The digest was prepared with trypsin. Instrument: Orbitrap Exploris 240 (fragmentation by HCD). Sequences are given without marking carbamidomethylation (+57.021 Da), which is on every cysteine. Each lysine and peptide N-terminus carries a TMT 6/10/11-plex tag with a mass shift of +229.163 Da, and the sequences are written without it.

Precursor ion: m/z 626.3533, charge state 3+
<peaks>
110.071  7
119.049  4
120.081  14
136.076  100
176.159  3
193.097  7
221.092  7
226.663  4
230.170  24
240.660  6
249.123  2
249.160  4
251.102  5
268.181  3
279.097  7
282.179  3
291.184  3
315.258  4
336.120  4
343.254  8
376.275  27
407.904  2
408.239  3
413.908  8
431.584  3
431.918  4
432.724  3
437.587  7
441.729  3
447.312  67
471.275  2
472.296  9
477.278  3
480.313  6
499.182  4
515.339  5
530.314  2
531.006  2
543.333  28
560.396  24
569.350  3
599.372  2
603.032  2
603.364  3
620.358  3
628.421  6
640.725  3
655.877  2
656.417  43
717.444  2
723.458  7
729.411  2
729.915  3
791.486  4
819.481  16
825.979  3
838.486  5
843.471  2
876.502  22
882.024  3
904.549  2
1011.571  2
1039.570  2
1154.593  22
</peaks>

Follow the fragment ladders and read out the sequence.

A neutral mass of 1876.038 Da follows from the precursor at m/z 626.3533 with charge 3+.

The y ions, taken from the C-terminus, build up from water plus a proton (19.018):
y1 376.275: +357.257 = K(+229.16)
y2 447.312: +71.037 = A
y3 560.396: +113.084 = L/I
y4 723.458: +163.062 = Y
y5 838.486: +115.028 = D
From the final y ion to the full peptide (MH+): 1038.56 = residues left unassigned

b series, N-terminal residue first, counted from a proton (1.007):
b1 343.254: +342.247 = L/I with the terminal +229.16
b2 472.296: +129.042 = E
b3 543.333: +71.037 = A
b4 656.417: +113.084 = L/I
b5 819.481: +163.064 = Y
b6 876.502: +57.021 = G
b7 1039.570: +163.068 = Y
b8 1154.593: +115.023 = D

We match the spectrum to LEALYGYDYLAK, calculated mass 1876.039 Da. The ladders do not distinguish L from I.

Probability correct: 99%
Identified fragments: 376.275 y1 | 447.312 y2 | 560.396 y3 | 723.458 y4 | 838.486 y5 | 343.254 b1 | 472.296 b2 | 543.333 b3 | 656.417 b4 | 819.481 b5 | 876.502 b6 | 1039.570 b7 | 1154.593 b8 | 315.258 a1 | 515.339 a3 | 628.421 a4 | 791.486 a5 | 1011.571 a7 | 193.097 YG-CO internal | 221.092 YG internal | 251.102 YD-CO internal | 279.097 YD internal | 336.120 GYD internal | 499.182 YGYD internal | 136.076 Y immonium | 230.170 whole tag